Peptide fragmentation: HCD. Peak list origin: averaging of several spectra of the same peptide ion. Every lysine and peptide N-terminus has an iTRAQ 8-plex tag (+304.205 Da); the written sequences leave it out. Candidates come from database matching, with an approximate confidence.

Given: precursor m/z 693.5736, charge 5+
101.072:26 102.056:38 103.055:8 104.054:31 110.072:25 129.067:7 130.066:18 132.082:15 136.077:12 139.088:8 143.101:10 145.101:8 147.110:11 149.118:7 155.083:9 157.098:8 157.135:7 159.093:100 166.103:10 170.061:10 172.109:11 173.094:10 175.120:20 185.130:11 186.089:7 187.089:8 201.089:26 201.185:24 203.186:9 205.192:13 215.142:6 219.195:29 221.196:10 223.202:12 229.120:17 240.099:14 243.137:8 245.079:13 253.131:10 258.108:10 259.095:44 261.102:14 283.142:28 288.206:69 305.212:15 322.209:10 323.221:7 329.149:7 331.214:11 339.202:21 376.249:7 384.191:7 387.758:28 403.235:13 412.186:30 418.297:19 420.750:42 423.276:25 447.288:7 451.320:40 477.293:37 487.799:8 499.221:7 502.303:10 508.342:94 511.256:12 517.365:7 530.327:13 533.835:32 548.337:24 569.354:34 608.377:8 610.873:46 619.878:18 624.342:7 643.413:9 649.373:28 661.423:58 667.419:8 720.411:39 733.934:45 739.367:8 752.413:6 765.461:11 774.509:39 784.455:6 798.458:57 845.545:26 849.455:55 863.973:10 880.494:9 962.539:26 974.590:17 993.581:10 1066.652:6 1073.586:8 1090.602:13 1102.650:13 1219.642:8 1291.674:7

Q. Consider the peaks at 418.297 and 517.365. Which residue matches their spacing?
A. Spacing 99.068 -> valine (V), residue mass 99.068.

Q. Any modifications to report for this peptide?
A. No modification to report.

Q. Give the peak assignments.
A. y1 451.320 | y2 508.342 | y4 765.461 | y5 880.494 | y6 993.581 | y11++ 752.413 | b1 418.297 | b2 517.365 | b5++ 420.750 | b6++ 477.293 | b7 1066.652 | b7++ 533.835 | b8++ 569.354 | b9++ 619.878 | b11++ 733.934 | b12++ 798.458 | b13++ 863.973 | y3-NH3++ 339.202 | b9-H2O++ 610.873 | b10-H2O++ 667.419 | internal PGQ 283.142 | internal PGQE 412.186 | internal PGQEV 511.256 | internal PGQEVL 624.342 | imm Q 101.072 | imm E 102.056 | imm M 104.054 | imm H 110.072 | imm W 159.093 | whole tag 305.212

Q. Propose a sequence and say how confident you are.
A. {"IVGEHLLATLDEMFSPGQEVLDAWGK": "99%"}

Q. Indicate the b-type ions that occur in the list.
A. b1, b2, b5, b6, b7, b8, b9, b11, b12 and b13.